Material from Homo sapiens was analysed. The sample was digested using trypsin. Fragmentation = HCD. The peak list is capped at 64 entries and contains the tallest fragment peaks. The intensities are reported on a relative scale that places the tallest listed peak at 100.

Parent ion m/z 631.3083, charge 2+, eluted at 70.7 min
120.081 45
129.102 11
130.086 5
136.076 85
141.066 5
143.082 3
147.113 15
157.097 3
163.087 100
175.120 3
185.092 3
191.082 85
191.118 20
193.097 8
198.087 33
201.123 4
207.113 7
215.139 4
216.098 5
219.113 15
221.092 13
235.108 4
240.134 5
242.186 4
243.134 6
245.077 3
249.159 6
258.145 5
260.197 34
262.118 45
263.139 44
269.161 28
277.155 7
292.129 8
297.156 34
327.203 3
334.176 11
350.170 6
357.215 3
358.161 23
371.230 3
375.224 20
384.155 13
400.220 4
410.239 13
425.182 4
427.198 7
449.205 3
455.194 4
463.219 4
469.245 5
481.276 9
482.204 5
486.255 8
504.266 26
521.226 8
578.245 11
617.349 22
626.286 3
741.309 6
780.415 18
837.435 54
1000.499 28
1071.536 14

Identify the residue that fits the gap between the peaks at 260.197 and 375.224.
Difference 115.027, in line with aspartate (D) (residue mass 115.027).

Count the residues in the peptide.
Its length is 10 residues.

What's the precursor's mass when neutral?
From (m/z − 1.00728) × 2 we get 1260.602 Da.

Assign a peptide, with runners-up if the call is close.
(carb)-FAYGYIEDLK, probability 99%

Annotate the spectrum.
147.113 (y1+) | 260.197 (y2+) | 375.224 (y3+) | 504.266 (y4+) | 617.349 (y5+) | 780.415 (y6+) | 837.435 (y7+) | 1000.499 (y8+) | 1071.536 (y9+) | 191.082 (b1+) | 262.118 (b2+) | 425.182 (b3+) | 482.204 (b4+) | 129.102 (y1-H2O+) | 130.086 (y1-NH3+) | 242.186 (y2-H2O+) | 357.215 (y3-H2O+) | 486.255 (y4-H2O+) | 163.087 (a1+) | 193.097 (YG-CO internal) | 207.113 (AY-CO internal) | 215.139 (IE-CO internal) | 221.092 (YG internal) | 235.108 (AY internal) | 243.134 (IE internal) | 245.077 (ED internal) | 249.159 (YI-CO internal) | 277.155 (YI internal) | 292.129 (AYG internal) | 334.176 (GYI internal) | 358.161 (IED internal) | 384.155 (YGY internal) | 455.194 (AYGY internal) | 463.219 (GYIE internal) | 521.226 (YIED internal) | 120.081 (Imm-F) | 136.076 (Imm-Y)

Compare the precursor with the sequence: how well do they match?
The theoretical value, m/z 631.3086, yields a relative error of -0.5 ppm.

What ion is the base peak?
At m/z 163.087 the ion is a1+, which denotes the first residue (F), charge 1+, minus CO.

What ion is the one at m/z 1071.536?
m/z 1071.536 is labelled y9+, which refers to the last 9 residues (AYGYIEDLK), charge 1+.

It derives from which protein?
Leukocyte elastase inhibitor (SERPINB1, P30740), residues 204 to 213.